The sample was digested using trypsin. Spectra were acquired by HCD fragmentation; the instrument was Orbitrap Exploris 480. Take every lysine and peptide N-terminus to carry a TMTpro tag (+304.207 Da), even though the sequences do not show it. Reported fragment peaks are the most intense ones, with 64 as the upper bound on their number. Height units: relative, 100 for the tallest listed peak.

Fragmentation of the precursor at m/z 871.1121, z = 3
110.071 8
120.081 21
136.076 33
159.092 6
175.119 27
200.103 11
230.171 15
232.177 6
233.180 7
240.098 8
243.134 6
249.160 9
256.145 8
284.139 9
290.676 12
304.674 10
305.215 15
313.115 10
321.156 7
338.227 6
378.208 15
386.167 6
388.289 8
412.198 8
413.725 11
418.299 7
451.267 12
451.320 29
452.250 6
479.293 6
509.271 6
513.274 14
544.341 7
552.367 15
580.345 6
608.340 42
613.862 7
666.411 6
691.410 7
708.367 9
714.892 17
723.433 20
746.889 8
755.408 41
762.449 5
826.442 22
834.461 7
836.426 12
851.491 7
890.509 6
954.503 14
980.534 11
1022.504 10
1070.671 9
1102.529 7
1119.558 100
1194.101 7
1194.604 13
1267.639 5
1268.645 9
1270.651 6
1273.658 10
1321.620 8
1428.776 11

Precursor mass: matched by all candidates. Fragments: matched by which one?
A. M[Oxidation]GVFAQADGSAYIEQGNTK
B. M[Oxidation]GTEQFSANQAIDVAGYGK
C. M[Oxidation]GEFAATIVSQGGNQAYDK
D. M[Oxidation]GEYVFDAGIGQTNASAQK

A, M[Oxidation]GVFAQADGSAYIEQGNTK. In terms of matched b and y ions, the counts are 12 for A, 3 for B, 3 for C and 3 for D.

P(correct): 0.99
Matched peaks: 451.320: y1, 552.367: y2, 666.411: y3, 723.433: y4, 851.491: y5, 980.534: y6, 452.250: b1, 509.271: b2, 608.340: b3, 755.408: b4, 826.442: b5, 954.503: b6, 834.461: y5-NH3, 544.341: b3-CH4SO, 691.410: b4-CH4SO, 762.449: b5-CH4SO, 890.509: b6-CH4SO, 580.345: a3, 386.167: internal AQAD, 120.081: imm(F), 136.076: imm(Y), 305.215: cleaved tag